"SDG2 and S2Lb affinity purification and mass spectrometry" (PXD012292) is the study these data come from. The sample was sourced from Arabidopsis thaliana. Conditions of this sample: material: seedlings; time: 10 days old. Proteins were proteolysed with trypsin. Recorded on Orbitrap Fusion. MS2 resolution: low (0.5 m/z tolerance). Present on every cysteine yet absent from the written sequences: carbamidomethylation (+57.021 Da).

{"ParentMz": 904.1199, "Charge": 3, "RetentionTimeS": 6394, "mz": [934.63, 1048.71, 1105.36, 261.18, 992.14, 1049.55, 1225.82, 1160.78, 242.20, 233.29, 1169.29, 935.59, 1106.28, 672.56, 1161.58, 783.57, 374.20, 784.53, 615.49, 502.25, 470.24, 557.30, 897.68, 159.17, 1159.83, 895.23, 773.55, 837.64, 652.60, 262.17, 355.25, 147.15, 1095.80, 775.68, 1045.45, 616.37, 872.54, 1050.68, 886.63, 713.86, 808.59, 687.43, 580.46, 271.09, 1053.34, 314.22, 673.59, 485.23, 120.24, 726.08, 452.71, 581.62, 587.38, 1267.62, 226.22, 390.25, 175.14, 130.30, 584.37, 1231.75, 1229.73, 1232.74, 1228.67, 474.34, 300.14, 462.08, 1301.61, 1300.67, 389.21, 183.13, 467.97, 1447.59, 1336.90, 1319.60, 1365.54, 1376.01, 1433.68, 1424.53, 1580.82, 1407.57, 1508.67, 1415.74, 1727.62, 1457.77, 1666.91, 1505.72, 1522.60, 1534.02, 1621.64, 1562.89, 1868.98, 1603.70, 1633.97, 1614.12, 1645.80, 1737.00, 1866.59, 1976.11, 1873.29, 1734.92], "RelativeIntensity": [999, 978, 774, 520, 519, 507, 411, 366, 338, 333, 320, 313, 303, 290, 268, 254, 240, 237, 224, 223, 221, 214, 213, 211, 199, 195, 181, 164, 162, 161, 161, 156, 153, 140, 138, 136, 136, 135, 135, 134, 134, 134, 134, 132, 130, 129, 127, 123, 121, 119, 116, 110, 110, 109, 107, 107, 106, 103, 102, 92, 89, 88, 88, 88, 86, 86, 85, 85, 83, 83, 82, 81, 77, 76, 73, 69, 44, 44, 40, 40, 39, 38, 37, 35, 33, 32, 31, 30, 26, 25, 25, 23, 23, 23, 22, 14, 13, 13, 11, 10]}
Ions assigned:
y1+	147.15
y4+	462.08
y6+	672.56
y8++	467.97
y17++	992.14
y18++	1048.71
y19++	1105.36
y20++	1169.29
y21++	1225.82
b2+	261.18
b3+	374.20
b4+	502.25
b5+	615.49
y5-H2O+	557.30
y14-NH3+	1666.91
b4-NH3+	485.23
a2+	233.29
a4+	474.34
a5+	587.38
y8+ or y16++	934.63
immonium F	120.24
y6+ M+1	673.59
Possible identities:
1. LFIQIIDP(+15.99)ADEDKFDFDPLDVTK (likely, 70%)
2. something else (long shot, 30%)
Precursor neutral mass: 2709.338 Da